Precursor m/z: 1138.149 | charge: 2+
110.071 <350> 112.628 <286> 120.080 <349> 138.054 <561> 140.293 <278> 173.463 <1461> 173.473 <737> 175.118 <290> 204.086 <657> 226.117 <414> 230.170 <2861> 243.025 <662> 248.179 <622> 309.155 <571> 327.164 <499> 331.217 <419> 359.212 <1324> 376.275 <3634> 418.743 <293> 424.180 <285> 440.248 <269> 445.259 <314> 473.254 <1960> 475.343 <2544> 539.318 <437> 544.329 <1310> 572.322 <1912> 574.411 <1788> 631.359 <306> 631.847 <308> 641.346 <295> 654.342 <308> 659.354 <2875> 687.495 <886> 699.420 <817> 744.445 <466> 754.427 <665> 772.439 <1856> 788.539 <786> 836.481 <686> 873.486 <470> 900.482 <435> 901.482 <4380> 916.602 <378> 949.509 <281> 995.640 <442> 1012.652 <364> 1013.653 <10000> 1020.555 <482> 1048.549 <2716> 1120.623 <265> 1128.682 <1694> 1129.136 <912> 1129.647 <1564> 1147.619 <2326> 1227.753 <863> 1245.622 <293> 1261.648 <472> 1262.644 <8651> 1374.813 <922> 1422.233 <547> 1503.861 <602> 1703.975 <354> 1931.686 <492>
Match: (tmt)-ENVSIEFVDPQTLVVK(tmt) (prob. 99%)
PTMs: a TMT 6/10/11-plex tag on the N-terminus and a TMT 6/10/11-plex tag on K16
Molecular formula: C98[13C]8H173N21[15N]2O31
Calculated monoisotopic mass: 2274.2877 Da
Intensity explained: 85%
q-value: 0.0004
Protein's organism: Chaetomium thermophilum
Identified fragments: 376.28 [y1 +K(tmt)], 475.34 [y2 +V], 574.41 [y3 +V], 687.50 [y4 +L], 788.54 [y5 +T], 916.60 [y6 +Q], 1013.65 [y7 +P], 1128.68 [y8 +D], 1227.75 [y9 +V], 1374.81 [y10 +F], 1503.86 [y11 +E], 1703.98 [y13 +SI], 359.21 [b1 +(tmt)-E], 473.25 [b2 +N], 572.32 [b3 +V], 659.35 [b4 +S], 772.44 [b5 +I], 901.48 [b6 +E], 1048.55 [b7 +F], 1147.62 [b8 +V], 1262.64 [b9 +D], 995.64 [y7-H2O], 641.35 [b4-H2O], 754.43 [b5-H2O], 1245.62 [b9-NH3], 331.22 [a1], 445.26 [a2], 544.33 [a3], 631.36 [a4], 744.45 [a5], 873.49 [a6], 1020.56 [a7], 1129.14 [prec-H2O²⁺], 226.12 [internal-PQ], 309.16 [internal-PQT-H2O], 327.16 [internal-PQT], 440.25 [internal-PQTL], 539.32 [internal-PQTLV], 120.08 [F immonium], 230.17 [whole tag], 1129.65 [prec-H2O²⁺+i]

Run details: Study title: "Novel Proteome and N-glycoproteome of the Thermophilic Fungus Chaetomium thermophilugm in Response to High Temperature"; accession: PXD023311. The sample under study is from Thermochaetoides thermophila. The sample: strain: CGMCC 3.17990; material: mycelium; medium: CCM medium; time: 3 days growth; temperature: 30, 50 and 55 °C mixed in one TMT set; fraction: 2. Digestion protease: trypsin. MS/MS on Q Exactive Plus, fragmentation by HCD.